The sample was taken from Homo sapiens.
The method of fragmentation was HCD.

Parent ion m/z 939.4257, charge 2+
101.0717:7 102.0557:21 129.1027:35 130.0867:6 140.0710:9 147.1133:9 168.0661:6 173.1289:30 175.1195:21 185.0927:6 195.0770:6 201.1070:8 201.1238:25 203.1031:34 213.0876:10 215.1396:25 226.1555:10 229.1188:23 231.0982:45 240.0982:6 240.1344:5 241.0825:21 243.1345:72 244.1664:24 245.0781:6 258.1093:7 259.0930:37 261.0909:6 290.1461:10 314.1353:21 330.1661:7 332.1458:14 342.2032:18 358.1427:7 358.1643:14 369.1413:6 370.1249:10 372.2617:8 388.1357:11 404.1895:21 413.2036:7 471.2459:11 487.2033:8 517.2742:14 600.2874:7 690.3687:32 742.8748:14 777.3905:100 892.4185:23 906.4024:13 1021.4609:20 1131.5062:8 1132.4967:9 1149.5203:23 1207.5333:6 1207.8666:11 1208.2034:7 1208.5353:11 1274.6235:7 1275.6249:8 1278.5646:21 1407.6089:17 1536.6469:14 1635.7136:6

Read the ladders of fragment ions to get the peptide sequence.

The precursor sits at m/z 939.4257 with charge 2+, so the neutral mass is 1876.837 Da.

In the y series, reading runs from the C-terminus and begins at water plus a proton (19.018):
y1 175.1195: +156.1017 = R
y2 290.1461: +115.0266 = D
y3 404.1895: +114.0434 = N
y4 517.2742: +113.0847 = L/I
y6 777.3905: +260.1163 = a gap, perhaps L/I + M(+15.99), or P + Y
y7 892.4185: +115.0280 = D
y8 1021.4609: +129.0424 = E
y9 1149.5203: +128.0594 = Q
y10 1278.5646: +129.0443 = E
y11 1407.6089: +129.0443 = E
y12 1536.6469: +129.0380 = E
y13 1635.7136: +99.0667 = V
The whole peptide (MH+) lies 242.13 above the last y ion, matching a gap, perhaps E + L/I, or K + N

b series, N-terminal end first, starting from the mass of a proton (1.007):
b2 243.1345: +242.1272 = a gap, perhaps E + L/I, or K + N
b3 342.2032: +99.0687 = V
b4 471.2459: +129.0427 = E
b5 600.2874: +129.0415 = E

Together the steps give (242.1272 Da)VEEEQED(260.1163 Da)LNDR, with each open stretch written as its mass. Leu and Ile weigh the same, so both are written L.

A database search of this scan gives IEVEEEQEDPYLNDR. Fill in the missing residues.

- IE: calculated 242.127, observed 242.1272
- PY: calculated 260.116, observed 260.1163
Calculated mass 1876.833 Da; observed 1876.837 Da.

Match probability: 99%
Marked peaks: y6 777.3905, b2 243.1345, internal EE-CO 231.0982, internal EE 259.0930, a2 215.1396, internal EV-CO 201.1238, internal EV 229.1188, y7 892.4185, y9 1149.5203, y10 1278.5646, imm. E 102.0557, internal EE-H2O 241.0825, y3 404.1895, y1 175.1195, y8 1021.4609, b3 342.2032, y11 1407.6089, internal EVE 358.1643, y12 1536.6469, y4 517.2742, b4 471.2459, internal EEE 388.1357, internal EEE-H2O 370.1249, internal DP 213.0876, y2 290.1461, y9-NH3 1132.4967, internal EVEE 487.2033, y9-H2O 1131.5062, b5 600.2874, imm. Q 101.0717, internal EQ 258.1093, internal DP-CO 185.0927, internal ED 245.0781, internal EQ-H2O 240.0982, y13 1635.7136